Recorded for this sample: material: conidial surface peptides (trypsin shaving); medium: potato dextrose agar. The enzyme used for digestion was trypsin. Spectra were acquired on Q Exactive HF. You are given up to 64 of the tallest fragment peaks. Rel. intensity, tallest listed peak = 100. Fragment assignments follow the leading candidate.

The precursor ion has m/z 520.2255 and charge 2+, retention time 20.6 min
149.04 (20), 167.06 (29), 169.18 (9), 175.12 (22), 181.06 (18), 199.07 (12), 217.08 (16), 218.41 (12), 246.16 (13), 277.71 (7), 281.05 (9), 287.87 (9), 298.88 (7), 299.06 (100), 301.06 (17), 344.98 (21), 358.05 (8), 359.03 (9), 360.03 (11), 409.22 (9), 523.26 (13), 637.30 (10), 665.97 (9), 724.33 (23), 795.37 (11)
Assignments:
y1 +R 175.12
y2 +A 246.16
y3 +Y 409.22
y4 +N 523.26
y5 +N 637.30
y6 +S 724.33
y7 +A 795.37
a2 217.08
Top candidate: EDASNNYAR 99%
PTMs: none
Chemical formula: C41H62N14O18
Theoretical neutral mass: 1038.4367 Da
Precursor error: -0.2 ppm
Explained intensity: 28%